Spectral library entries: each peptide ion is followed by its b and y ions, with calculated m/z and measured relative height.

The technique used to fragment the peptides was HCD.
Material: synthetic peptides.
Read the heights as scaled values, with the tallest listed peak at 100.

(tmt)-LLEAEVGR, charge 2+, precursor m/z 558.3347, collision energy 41
```
(175.1190 : 91) y1+
(232.1404 : 21) y2+
(331.2088 : 86) y3+
(343.2543 : 75) b1+
(387.2112 : 1) y7++
(456.3383 : 42) b2+
(460.2514 : 9) y4+
(531.2885 : 68) y5+
(585.3809 : 100) b3+
(656.4180 : 83) b4+
(660.3311 : 24) y6+
(773.4152 : 48) y7+
(785.4606 : 94) b5+
(884.5291 : 8) b6+
```

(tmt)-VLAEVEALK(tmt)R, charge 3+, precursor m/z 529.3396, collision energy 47
```
(175.1190 : 78) y1+
(266.6920 : 2) y2++
(323.2341 : 2) y3++
(329.2386 : 65) b1+
(358.7527 : 31) y4++
(423.2740 : 4) y5++
(442.3227 : 60) b2+
(472.8082 : 13) y6++
(513.3598 : 66) b3+
(532.3768 : 5) y2+
(537.3295 : 4) y7++
(572.8480 : 9) y8++
(629.3900 : 14) y9++
(642.4024 : 100) b4+
(645.4609 : 4) y3+
(741.4708 : 23) b5+
(845.5406 : 9) y5+
(870.5134 : 23) b6+
(941.5505 : 10) b7+
(944.6090 : 10) y6+
(1054.6345 : 2) b8+
(1073.6516 : 8) y7+
(1144.6887 : 11) y8+
(1257.7728 : 11) y9+
```

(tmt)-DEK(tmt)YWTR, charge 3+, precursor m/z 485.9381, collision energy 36
```
(175.1190 : 100) y1+
(276.1666 : 10) y2+
(345.1971 : 32) b1+
(416.2525 : 41) b3++
(462.2459 : 14) y3+
(474.2397 : 15) b2+
(491.7872 : 18) y5++
(497.7841 : 86) b4++
(556.3085 : 64) y6++
(590.8238 : 60) b5++
(625.3093 : 11) y4+
(641.3476 : 58) b6++
(994.5610 : 3) b4+
```

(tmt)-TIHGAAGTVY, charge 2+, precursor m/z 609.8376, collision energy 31
```
(182.0812 : 11) y1+
(281.1496 : 15) y2+
(331.2179 : 4) b1+
(355.2133 : 96) b5++
(390.7319 : 74) b6++
(419.2426 : 100) b7++
(444.3019 : 19) b2+
(469.7665 : 70) b8++
(519.3007 : 11) b9++
(581.3608 : 37) b3+
(638.3823 : 15) b4+
(709.4194 : 33) b5+
(780.4565 : 22) b6+
(837.4780 : 19) b7+
(938.5257 : 19) b8+
```

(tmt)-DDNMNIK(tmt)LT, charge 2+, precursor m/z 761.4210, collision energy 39
```
(345.1971 : 52) b1+
(460.2241 : 93) b2+
(574.2670 : 48) b3+
(590.4075 : 30) y3+
(645.3499 : 59) b7++
(701.8918 : 16) b8++
(703.4915 : 10) y4+
(705.3075 : 30) b4+
(817.5345 : 10) y5+
(819.3505 : 100) b5+
(932.4345 : 39) b6+
(948.5750 : 5) y6+
(1062.6179 : 6) y7+
(1177.6448 : 4) y8+
```

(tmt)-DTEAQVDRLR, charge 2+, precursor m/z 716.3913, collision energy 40
```
(175.1190 : 90) y1+
(288.2030 : 84) y2+
(345.1971 : 100) b1+
(429.2512 : 15) y7++
(444.3041 : 87) y3+
(446.2448 : 29) b2+
(544.2964 : 44) y9++
(572.7935 : 42) b8++
(575.2874 : 94) b3+
(629.3354 : 39) b9++
(646.3245 : 65) b4+
(774.3831 : 93) b5+
(786.4581 : 2) y6+
(857.4952 : 9) y7+
(873.4515 : 26) b6+
(986.5378 : 4) y8+
(988.4785 : 95) b7+
(1087.5854 : 11) y9+
(1144.5796 : 10) b8+
```

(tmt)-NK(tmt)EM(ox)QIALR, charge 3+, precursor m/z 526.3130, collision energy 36
```
(175.1190 : 100) y1+
(288.2030 : 6) y2+
(344.2131 : 13) b1+
(351.2392 : 15) b2++
(359.2401 : 9) y3+
(415.7604 : 41) b3++
(489.2781 : 15) b4++
(553.3074 : 28) b5++
(600.3828 : 19) y5+
(609.8495 : 22) b6++
(617.3630 : 2) y8++
(645.3680 : 33) b7++
(701.9100 : 7) b8++
(747.4182 : 4) y6+
(876.4608 : 2) y7+
```

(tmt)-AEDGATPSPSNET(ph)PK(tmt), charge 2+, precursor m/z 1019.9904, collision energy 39
```
(301.2073 : 10) b1+
(376.2757 : 12) y1+
(430.2499 : 8) b2+
(473.3285 : 100) y2+
(545.2769 : 40) b3+
(602.2983 : 11) b4+
(673.3354 : 23) b5+
(774.3831 : 39) b6+
(958.4679 : 12) b8+
(1256.5956 : 2) b11+
```

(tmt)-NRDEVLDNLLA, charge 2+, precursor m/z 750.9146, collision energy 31
```
(203.1390 : 9) y2+
(344.2131 : 2) b1+
(422.2297 : 3) b5++
(478.7718 : 6) b6++
(500.3142 : 2) b2+
(536.2852 : 65) b7++
(579.3117 : 4) y10++
(593.3067 : 100) b8++
(615.3412 : 7) b3+
(649.8488 : 93) b9++
(706.3907 : 37) b10++
(744.3838 : 3) b4+
(843.4522 : 3) b5+
(956.5363 : 4) b6+
(1071.5632 : 12) b7+
(1157.6161 : 2) y10+
(1185.6061 : 22) b8+
(1298.6902 : 16) b9+
```